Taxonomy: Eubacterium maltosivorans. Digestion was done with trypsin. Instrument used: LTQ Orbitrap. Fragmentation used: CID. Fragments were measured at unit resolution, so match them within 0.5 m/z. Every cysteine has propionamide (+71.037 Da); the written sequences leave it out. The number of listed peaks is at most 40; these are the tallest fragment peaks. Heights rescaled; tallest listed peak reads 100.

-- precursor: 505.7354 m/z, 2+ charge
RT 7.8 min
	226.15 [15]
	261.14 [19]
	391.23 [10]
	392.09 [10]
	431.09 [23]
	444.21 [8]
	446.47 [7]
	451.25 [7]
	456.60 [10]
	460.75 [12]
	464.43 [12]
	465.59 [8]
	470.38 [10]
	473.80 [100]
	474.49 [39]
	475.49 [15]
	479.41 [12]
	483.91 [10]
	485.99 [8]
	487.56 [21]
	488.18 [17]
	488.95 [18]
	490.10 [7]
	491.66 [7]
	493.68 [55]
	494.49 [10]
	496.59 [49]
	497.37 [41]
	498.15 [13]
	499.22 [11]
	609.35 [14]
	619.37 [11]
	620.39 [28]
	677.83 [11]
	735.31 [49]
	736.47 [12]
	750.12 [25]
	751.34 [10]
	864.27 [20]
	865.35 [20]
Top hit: M[Oxidation]KDDLMNK
Reliability: almost certain
Alternatives: none
Modified residues: oxidation on M1; Elemental formula: C40H71N11O15S2; Calculated mass: 1009.4573 Da; Error: -1.0 ppm; Share of listed intensity explained: 32%; Bonds covered: 5 of 7; Source protein: Propanediol utilization microcompartment protein PduB (CPZ25_010725, A0A4P9C8C6); Protein's organism: Eubacterium maltosivorans; Neutral mass: 1009.456 Da; Order not shown by the fragments: M1-K2, D4-L5
What each peak is: 261.14 -> y2+ | 392.09 -> y3+ | 620.39 -> y5+ | 735.31 -> y6+ | 391.23 -> b3+ | 619.37 -> b5+ | 750.12 -> b6+ | 864.27 -> b7+ | 488.18 -> b4-H2O+ or y4-NH3+ | 496.59 -> parent-H2O++ | 736.47 -> y6+ 13C